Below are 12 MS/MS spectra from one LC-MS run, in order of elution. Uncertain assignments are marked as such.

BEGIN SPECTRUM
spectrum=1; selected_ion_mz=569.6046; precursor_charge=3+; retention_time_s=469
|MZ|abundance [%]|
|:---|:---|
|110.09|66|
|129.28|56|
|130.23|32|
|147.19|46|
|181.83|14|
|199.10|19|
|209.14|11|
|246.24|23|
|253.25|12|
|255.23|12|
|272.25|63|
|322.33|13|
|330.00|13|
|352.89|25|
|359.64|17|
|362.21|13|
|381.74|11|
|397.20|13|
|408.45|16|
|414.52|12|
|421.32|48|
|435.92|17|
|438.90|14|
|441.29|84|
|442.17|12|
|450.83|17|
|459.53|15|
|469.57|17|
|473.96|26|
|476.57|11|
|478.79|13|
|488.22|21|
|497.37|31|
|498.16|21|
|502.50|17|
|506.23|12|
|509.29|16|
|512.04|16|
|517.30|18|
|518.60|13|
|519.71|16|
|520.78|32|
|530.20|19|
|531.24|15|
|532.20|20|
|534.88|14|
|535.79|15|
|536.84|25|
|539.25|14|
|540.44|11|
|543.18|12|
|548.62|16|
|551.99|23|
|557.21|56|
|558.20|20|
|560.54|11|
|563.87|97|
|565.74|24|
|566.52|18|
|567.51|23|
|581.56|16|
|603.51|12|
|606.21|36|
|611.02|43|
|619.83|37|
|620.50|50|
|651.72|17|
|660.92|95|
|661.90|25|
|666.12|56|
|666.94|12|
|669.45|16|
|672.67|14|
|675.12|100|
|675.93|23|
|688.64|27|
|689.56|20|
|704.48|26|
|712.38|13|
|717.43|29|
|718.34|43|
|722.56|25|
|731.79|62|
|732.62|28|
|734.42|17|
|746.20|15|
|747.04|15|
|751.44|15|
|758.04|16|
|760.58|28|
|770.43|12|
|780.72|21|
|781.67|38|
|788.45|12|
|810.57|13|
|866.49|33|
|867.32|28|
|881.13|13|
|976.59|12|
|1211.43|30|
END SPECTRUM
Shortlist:
* DTDHGPQN[Deamidated]HHAHLVK: strong
Modifications: deamidation on N8
Theoretical neutral mass: 1705.7921 Da
Fragment assignments: 110.09: imm. H, 129.28: y1-H2O, 147.19: y1, 199.10: b2-H2O, 246.24: y2, 421.32: y7²⁺, 478.79: y8²⁺, 502.50: b9²⁺, 543.18: y9²⁺, 563.87: precursor-H2O³⁺, 567.51: y5, 606.21: b11²⁺, 619.83: y11²⁺, 675.12: b12²⁺, 688.64: y12²⁺, 704.48: y6, 731.79: b13²⁺, 746.20: y13²⁺, 751.44: b7, 866.49: b8, 1211.43: b11

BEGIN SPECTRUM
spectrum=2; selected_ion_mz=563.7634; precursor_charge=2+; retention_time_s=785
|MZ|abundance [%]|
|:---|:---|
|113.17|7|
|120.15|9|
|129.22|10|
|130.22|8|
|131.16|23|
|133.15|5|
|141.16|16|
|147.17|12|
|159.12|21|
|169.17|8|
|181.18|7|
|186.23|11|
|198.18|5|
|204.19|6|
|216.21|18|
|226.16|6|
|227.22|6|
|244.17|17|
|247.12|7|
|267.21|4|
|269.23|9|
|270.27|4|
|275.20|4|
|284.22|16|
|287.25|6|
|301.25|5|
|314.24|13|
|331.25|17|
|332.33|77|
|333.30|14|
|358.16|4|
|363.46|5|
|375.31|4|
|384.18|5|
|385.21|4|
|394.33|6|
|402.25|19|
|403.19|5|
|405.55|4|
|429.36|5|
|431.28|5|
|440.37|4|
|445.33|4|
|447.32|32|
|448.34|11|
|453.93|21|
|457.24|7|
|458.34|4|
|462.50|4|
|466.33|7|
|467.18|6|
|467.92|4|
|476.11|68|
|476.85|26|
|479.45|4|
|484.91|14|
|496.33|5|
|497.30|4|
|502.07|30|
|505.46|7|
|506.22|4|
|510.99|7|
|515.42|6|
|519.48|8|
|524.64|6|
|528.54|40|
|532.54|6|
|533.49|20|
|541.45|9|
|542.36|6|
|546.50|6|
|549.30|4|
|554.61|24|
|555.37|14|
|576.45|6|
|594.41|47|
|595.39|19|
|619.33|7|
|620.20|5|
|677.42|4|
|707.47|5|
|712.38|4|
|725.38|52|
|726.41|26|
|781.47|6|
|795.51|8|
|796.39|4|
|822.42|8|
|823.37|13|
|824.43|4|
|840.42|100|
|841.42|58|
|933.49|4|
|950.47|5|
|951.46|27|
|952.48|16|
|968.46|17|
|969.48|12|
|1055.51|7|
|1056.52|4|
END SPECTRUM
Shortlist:
* ASQDMFDK[Carbamidomethyl]K: moderate
Fragment assignments: 120.15: imm. F, 129.22: y1-H2O, 131.16: a2, 141.16: b2-H2O, 147.17: y1, 159.12: b2, 269.23: b3-H2O, 287.25: b3, 314.24: y2-H2O, 332.33: y2, 384.18: b4-H2O, 402.25: b4, 403.19: b4+i, 429.36: y3-H2O, 447.32: y3, 448.34: y3+i, 484.91: y7²⁺, 528.54: y8²⁺, 576.45: y4-H2O, 594.41: y4, 595.39: y4+i, 707.47: y5-H2O, 725.38: y5, 726.41: y5+i, 795.51: b7, 796.39: b7+i, 822.42: y6-H2O, 840.42: y6, 841.42: y6+i, 950.47: y7-H2O, 951.46: y7-NH3, 952.48: y7-NH3+i, 968.46: y7, 969.48: y7+i, 1055.51: y8, 1056.52: y8+i

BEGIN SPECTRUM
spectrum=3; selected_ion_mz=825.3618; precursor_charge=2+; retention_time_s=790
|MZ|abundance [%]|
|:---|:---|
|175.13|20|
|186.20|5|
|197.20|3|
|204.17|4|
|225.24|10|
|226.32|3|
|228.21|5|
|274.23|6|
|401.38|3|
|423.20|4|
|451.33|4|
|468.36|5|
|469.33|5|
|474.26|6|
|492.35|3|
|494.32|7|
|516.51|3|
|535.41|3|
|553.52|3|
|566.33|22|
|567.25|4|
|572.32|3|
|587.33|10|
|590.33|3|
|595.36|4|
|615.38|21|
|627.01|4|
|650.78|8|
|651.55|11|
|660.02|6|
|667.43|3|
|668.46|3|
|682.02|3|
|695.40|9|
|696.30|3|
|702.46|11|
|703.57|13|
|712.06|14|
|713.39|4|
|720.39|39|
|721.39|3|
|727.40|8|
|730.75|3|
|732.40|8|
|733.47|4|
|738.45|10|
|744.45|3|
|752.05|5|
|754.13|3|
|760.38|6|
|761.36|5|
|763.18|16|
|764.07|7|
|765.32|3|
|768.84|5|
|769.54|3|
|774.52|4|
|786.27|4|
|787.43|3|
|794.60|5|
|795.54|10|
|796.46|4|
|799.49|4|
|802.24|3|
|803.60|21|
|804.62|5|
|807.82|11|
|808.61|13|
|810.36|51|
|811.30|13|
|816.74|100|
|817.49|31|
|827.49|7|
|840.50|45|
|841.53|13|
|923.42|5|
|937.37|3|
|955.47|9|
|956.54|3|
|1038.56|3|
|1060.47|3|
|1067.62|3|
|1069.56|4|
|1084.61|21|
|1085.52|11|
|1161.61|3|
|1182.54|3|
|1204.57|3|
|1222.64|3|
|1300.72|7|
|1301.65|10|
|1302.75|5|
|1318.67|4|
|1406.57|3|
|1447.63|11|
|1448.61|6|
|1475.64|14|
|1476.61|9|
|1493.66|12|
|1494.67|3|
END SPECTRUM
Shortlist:
* LNSNDEDIHTANER with a sodium ion in place of a proton (+21.982 Da) (unlocalised): strong
Fragment assignments: 175.13: y1, 228.21: b2, 566.33: b5, 567.25: b5+i, 572.32: y5-H2O, 590.33: y5, 668.46: y11²⁺, 695.40: b6, 696.30: b6+i, 712.06: y12²⁺, 727.40: y6, 738.45: b13²⁺, 768.84: y13²⁺, 810.36: b7, 811.30: b7+i, 816.74: precursor-H2O²⁺, 840.50: y7, 841.53: y7+i, 923.42: b8, 955.47: y8, 956.54: y8+i, 1060.47: b9, 1067.62: y9-NH3, 1084.61: y9, 1085.52: y9+i, 1161.61: b10, 1447.63: a13, 1475.64: b13, 1476.61: b13+i

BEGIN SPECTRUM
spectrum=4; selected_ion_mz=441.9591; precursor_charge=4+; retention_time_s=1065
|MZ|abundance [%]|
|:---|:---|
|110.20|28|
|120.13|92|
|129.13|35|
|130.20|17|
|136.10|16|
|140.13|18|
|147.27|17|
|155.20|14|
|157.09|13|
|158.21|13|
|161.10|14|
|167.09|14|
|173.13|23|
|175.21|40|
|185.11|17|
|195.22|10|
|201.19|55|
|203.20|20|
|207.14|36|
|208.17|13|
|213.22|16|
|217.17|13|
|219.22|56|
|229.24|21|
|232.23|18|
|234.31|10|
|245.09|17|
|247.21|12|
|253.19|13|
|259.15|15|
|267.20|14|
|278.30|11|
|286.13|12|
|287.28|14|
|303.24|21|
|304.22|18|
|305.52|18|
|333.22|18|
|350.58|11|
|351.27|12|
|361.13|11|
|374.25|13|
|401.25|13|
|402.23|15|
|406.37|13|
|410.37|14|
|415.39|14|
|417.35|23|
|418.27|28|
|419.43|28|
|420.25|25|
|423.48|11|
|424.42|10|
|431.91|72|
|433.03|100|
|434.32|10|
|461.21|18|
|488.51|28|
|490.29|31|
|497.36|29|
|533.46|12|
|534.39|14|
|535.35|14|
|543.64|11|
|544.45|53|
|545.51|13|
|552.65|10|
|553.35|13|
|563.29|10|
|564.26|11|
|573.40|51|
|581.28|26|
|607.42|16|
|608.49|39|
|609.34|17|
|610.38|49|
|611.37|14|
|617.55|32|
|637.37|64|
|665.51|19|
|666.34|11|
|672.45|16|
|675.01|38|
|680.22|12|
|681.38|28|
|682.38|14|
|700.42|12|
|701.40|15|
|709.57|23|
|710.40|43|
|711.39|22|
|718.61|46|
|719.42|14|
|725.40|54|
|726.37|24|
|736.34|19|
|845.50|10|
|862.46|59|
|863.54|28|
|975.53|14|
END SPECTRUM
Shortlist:
* VETSDEEIHDLH[Carbamidomethyl]QR: moderate
Fragment assignments: 110.20: imm. H, 157.09: y1-H2O, 175.21: y1, 201.19: a2, 229.24: b2, 303.24: y2, 431.91: y6²⁺, 488.51: y7²⁺ or b12³⁺, 497.36: y3, 610.38: y4, 611.37: y4+i, 617.55: y9²⁺, 675.01: y10²⁺, 718.61: y11²⁺, 725.40: y5, 726.37: y5+i, 862.46: y6, 863.54: y6+i, 975.53: y7

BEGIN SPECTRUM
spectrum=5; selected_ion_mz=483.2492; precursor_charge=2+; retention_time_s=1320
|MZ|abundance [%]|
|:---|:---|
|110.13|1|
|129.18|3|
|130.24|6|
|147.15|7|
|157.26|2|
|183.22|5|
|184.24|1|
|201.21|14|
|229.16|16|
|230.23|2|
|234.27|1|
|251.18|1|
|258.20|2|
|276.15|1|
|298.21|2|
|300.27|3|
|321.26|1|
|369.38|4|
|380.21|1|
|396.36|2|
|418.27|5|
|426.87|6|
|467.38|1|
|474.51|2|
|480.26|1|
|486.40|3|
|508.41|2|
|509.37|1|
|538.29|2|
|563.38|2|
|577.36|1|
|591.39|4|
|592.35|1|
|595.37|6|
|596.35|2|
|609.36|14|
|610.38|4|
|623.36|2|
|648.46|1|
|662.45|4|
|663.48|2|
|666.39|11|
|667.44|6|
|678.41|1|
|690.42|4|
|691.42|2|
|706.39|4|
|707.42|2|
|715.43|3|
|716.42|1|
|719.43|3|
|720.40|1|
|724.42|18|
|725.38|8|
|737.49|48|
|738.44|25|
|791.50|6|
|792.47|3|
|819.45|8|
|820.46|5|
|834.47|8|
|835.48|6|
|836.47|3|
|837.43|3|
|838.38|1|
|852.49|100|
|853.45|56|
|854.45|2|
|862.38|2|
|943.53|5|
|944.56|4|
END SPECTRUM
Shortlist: no reliable match

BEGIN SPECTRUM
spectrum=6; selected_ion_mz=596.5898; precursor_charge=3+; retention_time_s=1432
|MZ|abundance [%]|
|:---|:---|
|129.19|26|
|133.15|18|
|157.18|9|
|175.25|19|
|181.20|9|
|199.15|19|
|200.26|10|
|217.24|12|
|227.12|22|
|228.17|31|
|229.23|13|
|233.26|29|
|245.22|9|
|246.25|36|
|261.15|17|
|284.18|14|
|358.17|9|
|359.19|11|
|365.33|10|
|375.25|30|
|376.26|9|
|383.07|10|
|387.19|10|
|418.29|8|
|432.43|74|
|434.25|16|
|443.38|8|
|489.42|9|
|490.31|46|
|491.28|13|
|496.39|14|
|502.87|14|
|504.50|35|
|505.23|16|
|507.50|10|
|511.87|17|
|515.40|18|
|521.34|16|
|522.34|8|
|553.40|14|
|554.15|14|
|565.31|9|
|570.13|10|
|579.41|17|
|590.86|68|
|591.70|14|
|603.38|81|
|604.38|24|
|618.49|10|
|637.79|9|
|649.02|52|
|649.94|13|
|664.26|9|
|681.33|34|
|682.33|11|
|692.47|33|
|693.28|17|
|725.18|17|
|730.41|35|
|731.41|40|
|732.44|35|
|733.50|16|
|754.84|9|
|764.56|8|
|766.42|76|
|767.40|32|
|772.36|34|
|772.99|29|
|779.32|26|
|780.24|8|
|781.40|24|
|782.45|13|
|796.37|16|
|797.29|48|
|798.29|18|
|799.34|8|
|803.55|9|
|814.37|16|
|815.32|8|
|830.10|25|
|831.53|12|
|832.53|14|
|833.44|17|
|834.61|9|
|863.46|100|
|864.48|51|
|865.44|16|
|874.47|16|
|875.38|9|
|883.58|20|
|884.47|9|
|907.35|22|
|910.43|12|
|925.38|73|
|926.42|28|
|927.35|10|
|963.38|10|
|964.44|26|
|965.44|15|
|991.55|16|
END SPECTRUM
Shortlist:
* EDC[Carbamidomethyl]SPADKPYIDEAR with a sodium ion in place of a proton (+21.982 Da) (unlocalised): strong
Fragment assignments: 157.18: y1-H2O, 175.25: y1, 228.17: y2-H2O, 246.25: y2, 358.17: y3-NH3, 375.25: y3, 376.26: y3+i, 432.43: y7²⁺, 490.31: y4, 491.28: y4+i, 496.39: y8²⁺, 511.87: b9²⁺, 590.86: precursor-H2O³⁺, 603.38: y5, 604.38: y5+i, 637.79: y11²⁺, 664.26: b6-H2O, 681.33: y12²⁺, 766.42: y6, 767.40: y6+i, 779.32: b7-H2O, 780.24: b7-H2O+i, 797.29: b7, 798.29: b7+i, 830.10: y14²⁺, 863.46: y7, 864.48: y7+i, 925.38: b8, 926.42: b8+i, 991.55: y8

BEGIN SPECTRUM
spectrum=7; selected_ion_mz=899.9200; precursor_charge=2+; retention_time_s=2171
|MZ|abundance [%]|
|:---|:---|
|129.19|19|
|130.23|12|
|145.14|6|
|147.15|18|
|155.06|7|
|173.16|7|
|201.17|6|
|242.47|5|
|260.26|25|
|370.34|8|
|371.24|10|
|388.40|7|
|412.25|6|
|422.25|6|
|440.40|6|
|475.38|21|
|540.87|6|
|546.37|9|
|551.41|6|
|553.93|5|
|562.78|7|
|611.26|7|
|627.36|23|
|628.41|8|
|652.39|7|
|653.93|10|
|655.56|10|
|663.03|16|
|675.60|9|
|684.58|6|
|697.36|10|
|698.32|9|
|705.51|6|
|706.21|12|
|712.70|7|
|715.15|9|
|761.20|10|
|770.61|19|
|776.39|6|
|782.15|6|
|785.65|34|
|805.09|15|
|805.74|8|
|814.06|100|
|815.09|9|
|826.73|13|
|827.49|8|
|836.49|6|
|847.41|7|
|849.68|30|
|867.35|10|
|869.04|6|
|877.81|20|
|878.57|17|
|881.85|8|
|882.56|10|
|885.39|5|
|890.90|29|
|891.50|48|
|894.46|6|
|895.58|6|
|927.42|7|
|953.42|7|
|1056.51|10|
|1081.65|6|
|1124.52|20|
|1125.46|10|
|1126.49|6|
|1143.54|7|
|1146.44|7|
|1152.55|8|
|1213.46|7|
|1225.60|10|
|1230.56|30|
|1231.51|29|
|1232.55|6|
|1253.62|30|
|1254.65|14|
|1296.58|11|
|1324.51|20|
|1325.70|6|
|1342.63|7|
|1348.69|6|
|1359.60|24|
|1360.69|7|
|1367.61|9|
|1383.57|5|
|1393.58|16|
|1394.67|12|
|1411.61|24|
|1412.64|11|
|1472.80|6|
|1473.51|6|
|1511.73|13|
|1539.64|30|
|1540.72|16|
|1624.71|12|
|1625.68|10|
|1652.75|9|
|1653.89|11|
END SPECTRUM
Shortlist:
* TAGPLESSETEEASQLK and a sodium ion in place of a proton (+21.982 Da), position not fixed by the fragments: strong
Fragment assignments: 129.19: y1-H2O, 145.14: a2, 147.15: y1, 155.06: b2-H2O, 173.16: b2, 260.26: y2, 370.34: y3-H2O, 371.24: y3-NH3, 388.40: y3, 412.25: a5, 422.25: b5-H2O, 440.40: b5, 475.38: y4, 546.37: y5, 551.41: b6-H2O, 776.39: y14-H2O²⁺, 785.65: y14²⁺, 805.09: y15-H2O²⁺, 814.06: y15²⁺, 849.68: y16²⁺, 890.90: precursor-H2O²⁺, 927.42: y8, 1056.51: y9, 1124.52: b11, 1125.46: b11+i, 1143.54: y10, 1213.46: y11-NH3, 1225.60: a12, 1230.56: y11, 1231.51: y11+i, 1253.62: b12, 1254.65: b12+i, 1296.58: a13, 1324.51: b13, 1325.70: b13+i, 1342.63: y12-NH3, 1359.60: y12, 1360.69: y12+i, 1383.57: a14, 1393.58: b14-H2O, 1394.67: b14-H2O+i, 1411.61: b14, 1412.64: b14+i, 1472.80: y13, 1539.64: b15, 1540.72: b15+i, 1652.75: b16, 1653.89: b16+i

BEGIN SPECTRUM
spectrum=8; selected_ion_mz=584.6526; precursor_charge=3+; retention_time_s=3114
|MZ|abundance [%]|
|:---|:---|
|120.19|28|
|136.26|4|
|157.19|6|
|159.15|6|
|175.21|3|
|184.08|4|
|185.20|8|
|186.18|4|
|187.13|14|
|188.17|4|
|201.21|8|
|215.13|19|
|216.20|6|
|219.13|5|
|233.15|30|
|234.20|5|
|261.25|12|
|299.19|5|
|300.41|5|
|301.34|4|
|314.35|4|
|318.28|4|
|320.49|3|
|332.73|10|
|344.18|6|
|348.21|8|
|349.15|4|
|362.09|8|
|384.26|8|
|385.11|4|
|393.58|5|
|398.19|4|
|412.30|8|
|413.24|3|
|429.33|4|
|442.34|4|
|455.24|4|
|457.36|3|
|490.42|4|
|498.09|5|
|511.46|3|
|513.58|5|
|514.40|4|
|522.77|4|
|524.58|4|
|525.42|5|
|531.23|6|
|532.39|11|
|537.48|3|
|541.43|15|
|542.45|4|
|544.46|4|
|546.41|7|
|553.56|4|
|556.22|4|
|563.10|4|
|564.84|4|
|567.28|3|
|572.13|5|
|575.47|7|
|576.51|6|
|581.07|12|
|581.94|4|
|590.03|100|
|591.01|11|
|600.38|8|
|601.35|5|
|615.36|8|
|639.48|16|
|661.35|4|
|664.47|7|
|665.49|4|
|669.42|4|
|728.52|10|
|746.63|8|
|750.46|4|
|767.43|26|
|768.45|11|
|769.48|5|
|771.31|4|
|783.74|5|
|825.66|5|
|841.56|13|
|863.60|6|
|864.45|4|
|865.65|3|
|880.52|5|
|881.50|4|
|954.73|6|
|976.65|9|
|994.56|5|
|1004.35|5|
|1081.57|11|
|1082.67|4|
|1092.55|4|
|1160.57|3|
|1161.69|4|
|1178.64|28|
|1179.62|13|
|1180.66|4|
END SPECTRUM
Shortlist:
* FITLVPSNLPH[Carbamidomethyl]EATR: weak
* FITLVPSNLPHE[Carbamidomethyl]ATR: very weak
Too few site-determining ions to place the modification firmly.
Fragment assignments under the best match: 120.19: imm. F, 157.19: y1-H2O, 175.21: y1, 233.15: a2, 261.25: b2, 384.26: y6²⁺, 457.36: b4-H2O, 532.39: y9-H2O²⁺, 541.43: y9²⁺, 581.07: y10-H2O²⁺, 590.03: y10²⁺, 639.48: y11²⁺, 767.43: y6, 768.45: y6+i, 880.52: y7, 994.56: y8, 1081.57: y9, 1178.64: y10, 1179.62: y10+i

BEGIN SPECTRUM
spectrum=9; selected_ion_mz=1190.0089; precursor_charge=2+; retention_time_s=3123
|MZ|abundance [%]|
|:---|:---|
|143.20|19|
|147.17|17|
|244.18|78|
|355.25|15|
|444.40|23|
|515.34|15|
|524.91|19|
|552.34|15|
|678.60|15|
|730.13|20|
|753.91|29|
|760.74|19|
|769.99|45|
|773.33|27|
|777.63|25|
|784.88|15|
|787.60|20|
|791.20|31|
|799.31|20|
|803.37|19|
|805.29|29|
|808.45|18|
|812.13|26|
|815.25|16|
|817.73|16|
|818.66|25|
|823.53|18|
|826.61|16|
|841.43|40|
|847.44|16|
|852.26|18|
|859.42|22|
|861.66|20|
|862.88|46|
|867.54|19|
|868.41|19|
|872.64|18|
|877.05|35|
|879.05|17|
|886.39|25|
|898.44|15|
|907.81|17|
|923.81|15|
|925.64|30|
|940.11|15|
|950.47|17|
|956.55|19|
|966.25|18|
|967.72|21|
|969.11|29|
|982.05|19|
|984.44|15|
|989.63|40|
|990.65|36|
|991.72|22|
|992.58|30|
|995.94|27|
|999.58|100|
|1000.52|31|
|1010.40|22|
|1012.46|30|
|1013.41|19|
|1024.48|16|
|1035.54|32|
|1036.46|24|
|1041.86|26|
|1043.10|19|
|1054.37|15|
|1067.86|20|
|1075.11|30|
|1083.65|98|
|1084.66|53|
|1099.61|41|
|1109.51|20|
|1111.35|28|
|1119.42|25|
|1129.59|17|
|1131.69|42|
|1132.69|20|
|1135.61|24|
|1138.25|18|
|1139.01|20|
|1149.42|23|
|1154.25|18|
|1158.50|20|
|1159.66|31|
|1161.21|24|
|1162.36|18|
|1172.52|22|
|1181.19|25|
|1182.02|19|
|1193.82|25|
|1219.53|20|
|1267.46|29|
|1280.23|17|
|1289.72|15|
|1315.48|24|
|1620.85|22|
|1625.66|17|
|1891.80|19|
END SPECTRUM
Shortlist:
* AAAPAPEEEMDEC[Carbamidomethyl]EQALAAEPK with a sodium ion in place of a proton (+21.982 Da); the site is not settled: strong
Fragment assignments: 143.20: b2, 147.17: y1, 244.18: y2, 355.25: y3-H2O, 444.40: y4, 515.34: y5, 886.39: y15²⁺, 956.55: y9, 999.58: y17²⁺, 1083.65: y19²⁺, 1181.19: precursor-H2O²⁺, 1267.46: y11, 1625.66: y14-NH3

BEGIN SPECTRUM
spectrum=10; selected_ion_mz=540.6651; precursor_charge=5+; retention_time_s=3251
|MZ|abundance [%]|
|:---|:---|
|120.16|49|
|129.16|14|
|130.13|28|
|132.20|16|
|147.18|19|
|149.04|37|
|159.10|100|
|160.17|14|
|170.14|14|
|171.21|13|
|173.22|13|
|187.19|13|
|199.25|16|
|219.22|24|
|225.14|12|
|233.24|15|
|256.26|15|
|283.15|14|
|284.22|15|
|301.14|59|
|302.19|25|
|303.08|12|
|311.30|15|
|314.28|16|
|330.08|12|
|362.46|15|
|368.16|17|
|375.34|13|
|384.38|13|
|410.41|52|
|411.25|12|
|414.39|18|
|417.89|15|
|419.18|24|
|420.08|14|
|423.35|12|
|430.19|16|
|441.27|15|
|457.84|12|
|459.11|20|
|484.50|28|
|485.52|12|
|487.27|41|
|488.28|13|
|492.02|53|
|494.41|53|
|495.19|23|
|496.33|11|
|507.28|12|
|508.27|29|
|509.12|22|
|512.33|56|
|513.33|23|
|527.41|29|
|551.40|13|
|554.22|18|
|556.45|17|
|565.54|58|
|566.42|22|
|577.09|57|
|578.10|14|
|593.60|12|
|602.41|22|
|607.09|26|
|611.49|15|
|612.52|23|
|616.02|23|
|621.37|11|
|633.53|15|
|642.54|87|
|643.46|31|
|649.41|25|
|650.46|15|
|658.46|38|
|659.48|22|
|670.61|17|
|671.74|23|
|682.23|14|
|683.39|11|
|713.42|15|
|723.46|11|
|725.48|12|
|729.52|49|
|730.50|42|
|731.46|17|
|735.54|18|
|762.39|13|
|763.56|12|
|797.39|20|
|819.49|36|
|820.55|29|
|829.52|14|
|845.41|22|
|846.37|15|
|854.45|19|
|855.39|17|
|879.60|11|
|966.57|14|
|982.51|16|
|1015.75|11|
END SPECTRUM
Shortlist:
* FVQHHIGPVNTWMGLHDQN[Deamidated]GPWK: very strong
Modifications: deamidation on N19
Theoretical neutral mass: 2698.2863 Da
Fragment assignments: 120.16: imm. F, 129.16: y1-H2O, 130.13: y1-NH3, 147.18: y1, 159.10: imm. W, 219.22: a2, 375.34: b3, 410.41: b7²⁺, 487.27: y4, 488.28: y4+i, 492.02: y8²⁺, 512.33: b4, 513.33: b4+i, 565.54: b10²⁺, 577.09: y10²⁺, 602.41: y5, 616.02: b11²⁺, 642.54: y11²⁺, 649.41: b5, 713.42: y6-NH3, 735.54: y12²⁺, 762.39: b6, 819.49: b7, 845.41: y7, 846.37: y7+i, 982.51: y8

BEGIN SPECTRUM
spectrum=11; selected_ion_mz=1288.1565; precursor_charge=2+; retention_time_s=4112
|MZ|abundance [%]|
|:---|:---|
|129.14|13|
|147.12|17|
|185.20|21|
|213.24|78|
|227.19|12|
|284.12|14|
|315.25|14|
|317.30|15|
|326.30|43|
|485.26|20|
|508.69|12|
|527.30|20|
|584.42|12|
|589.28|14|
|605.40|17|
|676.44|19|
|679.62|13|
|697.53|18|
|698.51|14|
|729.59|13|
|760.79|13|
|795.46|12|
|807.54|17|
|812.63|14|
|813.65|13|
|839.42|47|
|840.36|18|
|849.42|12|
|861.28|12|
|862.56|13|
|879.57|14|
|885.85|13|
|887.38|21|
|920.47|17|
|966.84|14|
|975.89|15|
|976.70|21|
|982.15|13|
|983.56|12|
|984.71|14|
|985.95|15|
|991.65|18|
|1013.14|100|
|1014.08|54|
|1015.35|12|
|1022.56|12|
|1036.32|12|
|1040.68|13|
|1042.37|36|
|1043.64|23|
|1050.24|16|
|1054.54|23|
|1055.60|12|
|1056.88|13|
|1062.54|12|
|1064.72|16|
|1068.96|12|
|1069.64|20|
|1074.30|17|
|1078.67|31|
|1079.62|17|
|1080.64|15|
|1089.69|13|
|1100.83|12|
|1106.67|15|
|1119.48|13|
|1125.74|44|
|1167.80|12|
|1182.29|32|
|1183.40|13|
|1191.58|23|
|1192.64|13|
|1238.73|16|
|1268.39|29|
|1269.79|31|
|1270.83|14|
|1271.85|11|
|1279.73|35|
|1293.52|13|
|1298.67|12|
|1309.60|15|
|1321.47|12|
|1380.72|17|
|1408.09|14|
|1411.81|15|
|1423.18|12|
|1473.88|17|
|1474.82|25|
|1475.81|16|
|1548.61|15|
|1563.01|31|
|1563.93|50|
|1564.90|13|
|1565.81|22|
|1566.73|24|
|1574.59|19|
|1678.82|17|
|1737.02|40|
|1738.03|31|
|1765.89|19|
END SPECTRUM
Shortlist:
* VLILGSGGLSIGQAGEFDYSGSQAVK plus a sodium ion in place of a proton (+21.982 Da), site not determined: strong
Fragment assignments: 129.14: y1-H2O, 147.12: y1, 185.20: a2, 213.24: b2, 317.30: y3, 326.30: b3, 589.28: y6, 676.44: y7, 697.53: b8, 839.42: y8, 840.36: y8+i, 879.57: b10-H2O, 1040.68: y21²⁺, 1125.74: y23²⁺, 1167.80: a13, 1182.29: y24²⁺, 1238.73: y25²⁺, 1309.60: y12, 1380.72: y13, 1565.81: y15, 1566.73: y15+i, 1678.82: y16, 1737.02: b18, 1738.03: b18+i, 1765.89: y17

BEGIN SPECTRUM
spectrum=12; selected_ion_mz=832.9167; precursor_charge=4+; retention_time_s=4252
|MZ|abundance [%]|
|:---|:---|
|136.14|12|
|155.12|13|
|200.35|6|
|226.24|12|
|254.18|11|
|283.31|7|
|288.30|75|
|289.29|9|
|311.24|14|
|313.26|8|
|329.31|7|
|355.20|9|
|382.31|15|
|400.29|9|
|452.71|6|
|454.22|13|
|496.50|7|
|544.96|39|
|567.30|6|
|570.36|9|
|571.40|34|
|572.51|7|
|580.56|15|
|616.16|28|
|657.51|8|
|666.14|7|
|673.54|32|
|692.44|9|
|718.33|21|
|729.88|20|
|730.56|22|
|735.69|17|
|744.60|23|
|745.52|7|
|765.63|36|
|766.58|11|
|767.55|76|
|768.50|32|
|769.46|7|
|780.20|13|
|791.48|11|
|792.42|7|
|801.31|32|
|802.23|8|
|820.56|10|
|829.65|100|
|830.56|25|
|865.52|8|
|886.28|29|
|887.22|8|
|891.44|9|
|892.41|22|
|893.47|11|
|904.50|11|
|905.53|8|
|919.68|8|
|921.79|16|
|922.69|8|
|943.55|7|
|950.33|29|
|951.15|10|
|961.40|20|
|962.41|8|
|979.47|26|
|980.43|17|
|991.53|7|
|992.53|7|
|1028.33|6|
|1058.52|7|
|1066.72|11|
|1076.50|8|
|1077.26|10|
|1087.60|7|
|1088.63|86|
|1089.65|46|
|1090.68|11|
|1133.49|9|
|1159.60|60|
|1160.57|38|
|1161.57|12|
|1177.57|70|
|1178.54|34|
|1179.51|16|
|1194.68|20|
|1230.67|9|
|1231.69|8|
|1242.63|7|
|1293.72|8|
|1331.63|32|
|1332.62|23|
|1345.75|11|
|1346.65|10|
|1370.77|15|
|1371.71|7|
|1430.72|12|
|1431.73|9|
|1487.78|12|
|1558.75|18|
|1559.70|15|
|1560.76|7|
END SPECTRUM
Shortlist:
* C[Pyro-carbamidomethyl]FYLSHTSPTPGVGALGAALDAAPSHPVPADLR: moderate
Fragment assignments: 136.14: imm. Y, 288.30: y2, 452.71: y8²⁺, 454.22: b3, 496.50: y9²⁺, 544.96: y10²⁺, 567.30: b4, 571.40: y5, 572.51: y5+i, 616.16: y12²⁺, 673.54: y13²⁺, 718.33: y23³⁺, 744.60: b14²⁺, 765.63: y15²⁺, 767.55: y7, 768.50: y7+i, 780.20: b15²⁺, 791.48: b6, 792.42: b6+i, 801.31: y16²⁺, 820.56: y17-H2O²⁺, 829.65: y17²⁺, 886.28: y18²⁺, 891.44: b18-H2O²⁺, 892.41: b7, 893.47: b7+i, 904.50: y8, 921.79: y19²⁺ or y29³⁺, 950.33: y20²⁺, 961.40: b8-H2O, 962.41: b8-H2O+i, 979.47: b8, 980.43: b8+i, 991.53: y9, 992.53: b20²⁺, 1028.33: y22²⁺, 1058.52: b9-H2O, 1076.50: b9, 1088.63: y10, 1089.65: y10+i, 1159.60: y11, 1160.57: y11+i, 1177.57: b10, 1178.54: b10+i, 1230.67: y12, 1231.69: y12+i, 1331.63: b12, 1332.62: b12+i, 1345.75: y13, 1346.65: y13+i, 1370.77: b28-H2O²⁺, 1430.72: b13, 1431.73: b13+i, 1487.78: b14, 1558.75: b15, 1559.70: b15+i

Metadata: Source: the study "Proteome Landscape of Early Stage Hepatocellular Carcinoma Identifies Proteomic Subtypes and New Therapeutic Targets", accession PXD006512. Organism of origin: Homo sapiens. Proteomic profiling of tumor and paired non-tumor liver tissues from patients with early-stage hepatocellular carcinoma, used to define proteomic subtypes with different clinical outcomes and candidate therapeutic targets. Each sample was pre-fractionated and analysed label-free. Digested with trypsin. Instrument: Orbitrap Fusion; fragmentation: HCD. Fragment m/z values are accurate only to about 0.5.